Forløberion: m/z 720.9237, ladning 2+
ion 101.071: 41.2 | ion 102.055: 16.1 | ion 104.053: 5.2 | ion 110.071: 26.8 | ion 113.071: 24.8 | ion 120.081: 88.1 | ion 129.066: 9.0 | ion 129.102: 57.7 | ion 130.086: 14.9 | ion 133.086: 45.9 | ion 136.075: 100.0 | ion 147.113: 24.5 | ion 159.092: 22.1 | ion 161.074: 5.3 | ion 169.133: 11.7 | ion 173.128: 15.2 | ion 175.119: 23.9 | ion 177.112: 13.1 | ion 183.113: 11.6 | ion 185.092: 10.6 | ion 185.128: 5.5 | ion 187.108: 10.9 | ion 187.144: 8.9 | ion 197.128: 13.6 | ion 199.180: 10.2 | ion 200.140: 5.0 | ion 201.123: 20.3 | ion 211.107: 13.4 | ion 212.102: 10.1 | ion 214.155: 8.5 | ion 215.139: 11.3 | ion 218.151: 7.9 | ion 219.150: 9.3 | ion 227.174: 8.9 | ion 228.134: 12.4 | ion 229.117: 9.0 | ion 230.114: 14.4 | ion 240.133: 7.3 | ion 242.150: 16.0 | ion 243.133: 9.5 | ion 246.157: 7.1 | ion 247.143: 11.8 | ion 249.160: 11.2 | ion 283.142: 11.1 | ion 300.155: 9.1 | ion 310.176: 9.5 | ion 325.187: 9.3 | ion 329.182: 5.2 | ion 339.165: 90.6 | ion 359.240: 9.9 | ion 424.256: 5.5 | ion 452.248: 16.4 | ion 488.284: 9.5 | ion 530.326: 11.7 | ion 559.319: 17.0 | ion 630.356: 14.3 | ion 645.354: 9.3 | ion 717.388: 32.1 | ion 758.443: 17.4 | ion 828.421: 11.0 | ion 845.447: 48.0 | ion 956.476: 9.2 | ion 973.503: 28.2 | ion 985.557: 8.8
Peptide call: QTLLNLLDALQAK (99%)
Modifications: none
Elemental formula: C64H113N17O20
Monoisotopic mass: 1439.8348 Da
Bond coverage: 7 of 12
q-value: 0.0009
Fragment annotation: 101.07 = a1 | 129.10 = y1-H2O | 130.09 = y1-NH3 | 147.11 = y1 | 200.14 = y2-H2O | 201.12 = y2-NH3 | 212.10 = b2-H2O | 218.15 = y2 | 230.11 = b2 | 325.19 = b3-H2O | 329.18 = y3-NH3 | 530.33 = y5 | 645.35 = y6 | 758.44 = y7 | 985.56 = y9

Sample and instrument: The sample under study is from Drosophila melanogaster. Enzyme used for proteolysis: trypsin. Instrument = Q Exactive; fragmentation = HCD.